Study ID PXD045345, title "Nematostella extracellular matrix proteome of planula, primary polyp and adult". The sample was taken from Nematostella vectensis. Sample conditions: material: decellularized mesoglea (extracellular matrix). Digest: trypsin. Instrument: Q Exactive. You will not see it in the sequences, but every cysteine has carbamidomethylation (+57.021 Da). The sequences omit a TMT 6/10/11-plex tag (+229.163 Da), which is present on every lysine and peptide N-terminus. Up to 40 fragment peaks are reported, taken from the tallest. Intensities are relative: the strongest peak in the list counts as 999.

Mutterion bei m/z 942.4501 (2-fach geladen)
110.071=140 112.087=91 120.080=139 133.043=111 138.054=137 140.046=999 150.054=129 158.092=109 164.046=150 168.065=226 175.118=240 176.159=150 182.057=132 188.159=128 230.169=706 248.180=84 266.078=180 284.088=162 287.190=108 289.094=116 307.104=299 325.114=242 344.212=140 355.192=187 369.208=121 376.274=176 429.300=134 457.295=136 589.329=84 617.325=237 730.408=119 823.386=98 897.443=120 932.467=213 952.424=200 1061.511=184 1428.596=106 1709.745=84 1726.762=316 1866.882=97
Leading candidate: GGLCISDEVQCGFGR (0.99)
PTMs: only the fixed ones | Monoisotopic mass: 1882.8869 Da | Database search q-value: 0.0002 | Organism: Nematostella vectensis | Order taken from the database: S6-D7, V9-G14
Identified fragments:
110.071=140 [n/a] 112.087=91 [Imm-R-NH3] 120.080=139 [Imm-F] 133.043=111 [Imm-C(cam)] 138.054=137 [n/a] 140.046=999 [n/a] 150.054=129 [n/a] 158.092=109 [y1-NH3] 164.046=150 [n/a] 168.065=226 [n/a] 175.118=240 [y1] 176.159=150 [n/a] 182.057=132 [n/a] 188.159=128 [n/a] 230.169=706 [tag ion] 248.180=84 [n/a] 266.078=180 [n/a] 284.088=162 [n/a] 287.190=108 [b1] 289.094=116 [n/a] 307.104=299 [n/a] 325.114=242 [n/a] 344.212=140 [b2] 355.192=187 [n/a] 369.208=121 [n/a] 376.274=176 [n/a] 429.300=134 [a3] 457.295=136 [b3] 589.329=84 [a4] 617.325=237 [b4] 730.408=119 [b5] 823.386=98 [y7] 897.443=120 [n/a] 932.467=213 [b7] 952.424=200 [y8] 1061.511=184 [b8] 1428.596=106 [n/a] 1709.745=84 [n/a] 1726.762=316 [n/a] 1866.882=97 [n/a]